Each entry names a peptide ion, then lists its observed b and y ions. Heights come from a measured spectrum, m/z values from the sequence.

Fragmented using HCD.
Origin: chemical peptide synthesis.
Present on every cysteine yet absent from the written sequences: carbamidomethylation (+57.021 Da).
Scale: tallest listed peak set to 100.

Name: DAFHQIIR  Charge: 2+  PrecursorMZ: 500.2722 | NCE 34
175.119 31 y1
187.071 14 b2
288.203 12 y2
333.706 100 y5++
334.140 1 b3
401.287 23 y3
407.240 38 y6++
442.759 15 y7++
471.199 8 b4
529.346 60 y4
599.257 6 b5
666.405 39 y5
712.341 4 b6
813.473 9 y6
825.425 1 b7

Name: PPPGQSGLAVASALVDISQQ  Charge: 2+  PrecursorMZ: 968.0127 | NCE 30
147.076 100 y1
195.113 3 b2
275.135 45 y2
362.167 94 y3
475.251 16 y4
477.246 30 b5
564.278 6 b6
590.278 20 y5
621.299 5 b7
689.346 9 y6
734.383 31 b8
805.420 61 b9
904.489 80 b10
975.526 44 b11
1062.558 19 b12
1133.595 58 b13
1246.679 45 b14
1345.747 39 b15
1460.774 52 b16
1573.858 16 b17

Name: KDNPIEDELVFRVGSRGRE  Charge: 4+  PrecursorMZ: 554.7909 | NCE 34
148.060 32 y1
181.095 1 y3++
244.129 11 b2
358.172 6 b3
361.183 2 y3
425.914 18 y11+++
455.225 3 b4
468.928 32 y12+++
486.253 2 b12+++
507.271 10 y13+++
532.291 3 y9++
550.285 21 y14+++
568.309 2 b5
581.826 3 y10++
587.980 14 y15+++
620.331 100 y16+++
638.368 7 y11++
658.345 36 y17+++
696.687 47 y18+++
697.352 26 b6
702.889 19 y12++
760.406 12 y7
812.378 4 b7
824.924 20 y14++
881.466 8 y15++
929.992 7 y16++

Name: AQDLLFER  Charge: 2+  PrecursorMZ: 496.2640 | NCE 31
175.119 13 y1
200.103 27 b2
304.162 5 y2
315.130 25 b3
428.214 3 b4
451.230 26 y3
564.314 36 y4
677.398 33 y5
792.425 100 y6
920.484 1 y7

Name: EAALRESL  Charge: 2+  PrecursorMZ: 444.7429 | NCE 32
132.102 36 y1
201.087 9 b2
219.134 21 y2
504.278 60 y4
541.309 3 b5
617.362 62 y5
688.399 100 y6
757.384 5 b7
759.436 16 y7

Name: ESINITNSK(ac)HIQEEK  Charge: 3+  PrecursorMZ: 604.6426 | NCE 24
217.082 4 b2
276.155 3 y2
520.772 5 y8++
533.257 2 y4
557.293 2 b5
577.794 16 y9++
628.318 100 y10++
640.336 2 b11++
646.341 2 y5
684.859 31 y11++
741.881 52 y12++
783.400 3 y6
798.423 14 y13++
841.939 4 y14++
1040.537 1 y8

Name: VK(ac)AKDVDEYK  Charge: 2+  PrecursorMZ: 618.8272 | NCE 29
147.113 36 y1
270.181 65 b2
310.176 61 y2
341.218 21 b3
399.721 2 b7++
439.219 18 y3
464.243 5 b8++
469.313 2 b4
484.240 4 y8++
545.774 2 b9++
554.246 9 y4
569.293 82 y9++
584.340 15 b5
653.314 17 y5
683.409 8 b6
768.341 23 y6
798.436 23 b7
896.436 27 y7
927.478 32 b8
967.473 100 y8
1090.542 10 b9
1137.579 5 y9

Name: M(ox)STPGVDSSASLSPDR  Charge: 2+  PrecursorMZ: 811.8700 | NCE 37
175.119 26 y1
235.075 67 b2
290.146 2 y2
336.122 8 b3
387.199 16 y3
474.231 16 y4
490.197 1 b5
587.315 6 y5
644.312 15 y13++
674.347 14 y6
745.384 12 y7
832.416 14 y8
919.448 49 y9
1034.475 48 y10
1133.543 15 y11
1190.565 27 y12
1287.618 100 y13
1388.665 4 y14
1475.697 2 y15

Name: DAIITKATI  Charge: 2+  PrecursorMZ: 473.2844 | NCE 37
132.102 23 y1
187.071 100 b2
233.150 20 y2
300.155 49 b3
304.187 5 y3
413.239 4 b4
432.282 62 y4
514.287 3 b5
533.329 89 y5
646.413 37 y6
713.419 4 b7
759.497 3 y7

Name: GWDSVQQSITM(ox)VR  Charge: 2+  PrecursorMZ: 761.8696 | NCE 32
175.119 33 y1
244.108 97 b2
274.187 21 y2
359.135 40 b3
421.223 16 y3
446.167 32 b4
489.755 3 y8++
522.270 58 y4
545.235 12 b5
635.354 25 y5
673.294 3 b6
722.387 76 y6
733.359 2 y12++
801.353 3 b7
850.445 63 y7
978.504 100 y8
1077.572 20 y9
1164.604 20 y10
1279.631 19 y11